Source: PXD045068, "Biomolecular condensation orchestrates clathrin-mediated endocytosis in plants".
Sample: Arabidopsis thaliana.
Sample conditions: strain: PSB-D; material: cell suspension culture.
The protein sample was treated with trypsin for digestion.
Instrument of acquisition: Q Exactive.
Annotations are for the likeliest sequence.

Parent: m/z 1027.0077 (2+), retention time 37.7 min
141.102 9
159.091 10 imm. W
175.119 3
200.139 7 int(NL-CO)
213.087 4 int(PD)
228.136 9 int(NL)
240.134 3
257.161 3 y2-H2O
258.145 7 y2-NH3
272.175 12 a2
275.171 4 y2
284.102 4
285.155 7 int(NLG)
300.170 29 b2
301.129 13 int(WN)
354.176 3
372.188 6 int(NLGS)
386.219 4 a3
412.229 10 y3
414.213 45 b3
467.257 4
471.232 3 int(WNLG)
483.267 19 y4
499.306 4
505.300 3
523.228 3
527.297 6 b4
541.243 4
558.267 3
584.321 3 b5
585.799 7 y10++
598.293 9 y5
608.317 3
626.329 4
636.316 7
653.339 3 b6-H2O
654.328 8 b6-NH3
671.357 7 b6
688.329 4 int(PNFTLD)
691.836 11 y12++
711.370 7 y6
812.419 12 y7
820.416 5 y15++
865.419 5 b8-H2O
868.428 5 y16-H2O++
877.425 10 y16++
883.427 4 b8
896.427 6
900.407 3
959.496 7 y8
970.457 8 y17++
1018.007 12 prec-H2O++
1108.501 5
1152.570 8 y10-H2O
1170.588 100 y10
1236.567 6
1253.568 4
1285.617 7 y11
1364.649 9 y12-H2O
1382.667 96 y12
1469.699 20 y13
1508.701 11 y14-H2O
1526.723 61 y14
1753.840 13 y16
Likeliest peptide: IWNLGSPDPNFTLDAHQK, confident
PTMs: none
Precursor mass error: -2.7 ppm
Matched intensity: 89%
Cleavages seen: 15 of 17
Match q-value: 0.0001